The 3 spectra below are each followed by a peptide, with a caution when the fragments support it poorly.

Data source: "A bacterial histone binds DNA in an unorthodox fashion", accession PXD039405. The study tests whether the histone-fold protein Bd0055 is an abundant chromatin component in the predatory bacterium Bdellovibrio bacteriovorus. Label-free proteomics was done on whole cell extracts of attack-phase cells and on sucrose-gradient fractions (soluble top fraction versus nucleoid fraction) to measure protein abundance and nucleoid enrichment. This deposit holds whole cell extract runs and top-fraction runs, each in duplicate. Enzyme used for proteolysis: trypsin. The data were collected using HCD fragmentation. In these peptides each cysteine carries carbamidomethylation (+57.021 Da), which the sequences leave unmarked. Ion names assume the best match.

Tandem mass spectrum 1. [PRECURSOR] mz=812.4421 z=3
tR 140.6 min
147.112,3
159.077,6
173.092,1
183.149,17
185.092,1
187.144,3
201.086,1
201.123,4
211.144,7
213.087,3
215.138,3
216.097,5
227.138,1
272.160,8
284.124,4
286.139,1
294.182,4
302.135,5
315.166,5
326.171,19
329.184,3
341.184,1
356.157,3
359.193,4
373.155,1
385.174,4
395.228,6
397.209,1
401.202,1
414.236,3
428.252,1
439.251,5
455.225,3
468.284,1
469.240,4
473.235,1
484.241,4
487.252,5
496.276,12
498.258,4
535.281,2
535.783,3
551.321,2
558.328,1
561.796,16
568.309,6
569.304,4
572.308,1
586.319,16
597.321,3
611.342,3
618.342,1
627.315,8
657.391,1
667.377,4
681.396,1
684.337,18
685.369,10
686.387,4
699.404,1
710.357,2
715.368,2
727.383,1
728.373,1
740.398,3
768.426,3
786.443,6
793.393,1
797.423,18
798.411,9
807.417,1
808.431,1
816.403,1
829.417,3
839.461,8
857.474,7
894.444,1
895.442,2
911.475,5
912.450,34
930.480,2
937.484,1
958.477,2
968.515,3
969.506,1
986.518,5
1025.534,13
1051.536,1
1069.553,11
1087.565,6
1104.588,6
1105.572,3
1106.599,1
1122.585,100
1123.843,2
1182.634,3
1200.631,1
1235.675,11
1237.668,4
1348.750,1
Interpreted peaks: 147.112 is y1; 294.182 is y2; 395.228 is y3; 496.276 is y4; 627.315 is y5; 684.337 is y6; 797.423 is y7; 912.450 is y8; 1025.534 is y9; 1122.585 is y10; 561.796 is y10++; 1235.675 is y11; 618.342 is y11++; 1348.750 is y12; 159.077 is b2; 272.160 is b3; 359.193 is b4; 487.252 is b5; 586.319 is b6; 786.443 is b8; 857.474 is b9; 986.518 is b10; 1087.565 is b11; 894.444 is y8-H2O; 1104.588 is y10-H2O; 1105.572 is y10-NH3; 341.184 is b4-H2O; 469.240 is b5-H2O; 568.309 is b6-H2O; 667.377 is b7-H2O; 768.426 is b8-H2O; 839.461 is b9-H2O; 968.515 is b10-H2O; 1069.553 is b11-H2O; 1182.634 is b12-H2O; 558.328 is a6; 173.092 is int(TA); 183.149 is int(LP-CO); 187.144 is int(TL-CO); 201.086 is int(AE); 201.123 is int(IS); 211.144 is int(LP); 215.138 is int(TL); 216.097 is int(SQ); 284.124 is int(TAE-H2O); 286.139 is int(DLG); 302.135 is int(TAE); 315.166 is int(SQV); 326.171 is int(PID); 329.184 is int(ISQ); 401.202 is int(VTAE); 414.236 is int(SQVV); 428.252 is int(ISQV)
Sequence: SAISQVVTAETLLPIDLGMTTFK
Confidence: 0.99
Molecular formula: C109H183N25O35S; Calculated monoisotopic mass: 2434.3029 Da; Precursor error: +0.6 ppm; Taxon: Bdellovibrio bacteriovorus; Neutral mass: 2434.304 Da

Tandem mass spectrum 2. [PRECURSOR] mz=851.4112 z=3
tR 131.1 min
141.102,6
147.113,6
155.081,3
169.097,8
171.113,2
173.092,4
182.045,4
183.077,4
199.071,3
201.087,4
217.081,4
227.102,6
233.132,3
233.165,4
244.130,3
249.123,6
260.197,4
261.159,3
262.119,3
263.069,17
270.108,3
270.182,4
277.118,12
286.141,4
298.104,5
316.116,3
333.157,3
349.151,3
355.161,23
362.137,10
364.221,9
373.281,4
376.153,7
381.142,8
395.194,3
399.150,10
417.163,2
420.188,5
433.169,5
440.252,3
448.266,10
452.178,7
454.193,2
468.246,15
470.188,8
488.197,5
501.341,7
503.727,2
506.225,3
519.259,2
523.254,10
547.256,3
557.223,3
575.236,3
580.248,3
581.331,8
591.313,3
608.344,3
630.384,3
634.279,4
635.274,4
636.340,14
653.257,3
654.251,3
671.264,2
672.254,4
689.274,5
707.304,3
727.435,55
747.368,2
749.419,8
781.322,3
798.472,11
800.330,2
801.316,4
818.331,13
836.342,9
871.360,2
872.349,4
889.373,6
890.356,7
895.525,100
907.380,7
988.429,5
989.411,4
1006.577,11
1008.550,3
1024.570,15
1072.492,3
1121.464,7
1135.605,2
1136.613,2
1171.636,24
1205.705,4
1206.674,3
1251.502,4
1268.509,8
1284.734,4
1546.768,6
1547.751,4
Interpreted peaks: 147.113 is y1; 260.197 is y2; 373.281 is y3; 501.341 is y4; 630.384 is y5; 727.435 is y6; 364.221 is y6++; 798.472 is y7; 895.525 is y8; 448.266 is y8++; 1024.570 is y9; 1171.636 is y10; 1546.768 is y13; 201.087 is b2; 316.116 is b3; 417.163 is b4; 488.197 is b5; 575.236 is b6; 689.274 is b7; 836.342 is b8; 907.380 is b9; 1121.464 is b11; 1268.509 is b12; 183.077 is b2-H2O; 298.104 is b3-H2O; 399.150 is b4-H2O; 470.188 is b5-H2O; 557.223 is b6-H2O; 671.264 is b7-H2O; 672.254 is b7-NH3; 818.331 is b8-H2O; 889.373 is b9-H2O; 890.356 is b9-NH3; 988.429 is b10-H2O; 989.411 is b10-NH3; 173.092 is a2; 141.102 is int(PA-CO); 169.097 is int(PA); 171.113 is int(AV); 199.071 is int(DT-H2O); 217.081 is int(DT); 227.102 is int(EP); 233.165 is int(IF-CO); 249.123 is int(FE-CO); 261.159 is int(IF); 262.119 is int(NF); 263.069 is int(DM(+15.99)); 277.118 is int(FE); 286.141 is int(AVD); 333.157 is int(NFA); 349.151 is int(SNF); 355.161 is int(PEQ); 362.137 is int(VDM(+15.99)); 376.153 is int(DM(+15.99)I); 395.194 is int(EPAP); 420.188 is int(ASNF); 468.246 is int(PEQI); 523.254 is int(PAPEQ); 581.331 is int(PEQII); 636.340 is int(PAPEQI)
Sequence: EADTASNFAVDM(+15.99)IFEPAPEQIIK
Confidence: 0.99
Molecular formula: C113H174N26O39S; Calculated monoisotopic mass: 2551.2152 Da; Precursor error: -1.4 ppm; Taxon: Bdellovibrio bacteriovorus; Neutral mass: 2551.212 Da

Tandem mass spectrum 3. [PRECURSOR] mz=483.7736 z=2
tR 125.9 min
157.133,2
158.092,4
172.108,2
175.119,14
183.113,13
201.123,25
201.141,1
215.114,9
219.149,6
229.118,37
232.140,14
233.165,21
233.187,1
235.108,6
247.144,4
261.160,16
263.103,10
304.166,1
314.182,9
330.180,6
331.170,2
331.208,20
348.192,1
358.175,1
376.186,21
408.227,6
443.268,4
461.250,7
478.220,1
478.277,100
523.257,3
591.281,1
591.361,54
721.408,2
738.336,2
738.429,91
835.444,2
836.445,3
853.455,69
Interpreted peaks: 175.119 is y1; 232.140 is y2; 331.208 is y3; 478.277 is y4; 591.361 is y5; 738.429 is y6; 853.455 is y7; 229.118 is b2; 376.186 is b3; 158.092 is y1-NH3; 215.114 is y2-NH3; 314.182 is y3-NH3; 461.250 is y4-NH3; 721.408 is y6-NH3; 835.444 is y7-H2O; 358.175 is b3-H2O; 201.123 is a2; 348.192 is a3; 219.149 is int(FV-CO); 233.165 is int(FL-CO); 235.108 is int(DF-CO); 247.144 is int(FV); 261.160 is int(FL); 263.103 is int(DF); 304.166 is int(FVG); 408.227 is int(FLF); 523.257 is int(DFLF)
Sequence: IDFLFVGR
Confidence: 0.70
Next best: IDFIFVGR (0.25)
Mass alone cannot separate the I and L versions.
Neutral mass: 965.533 Da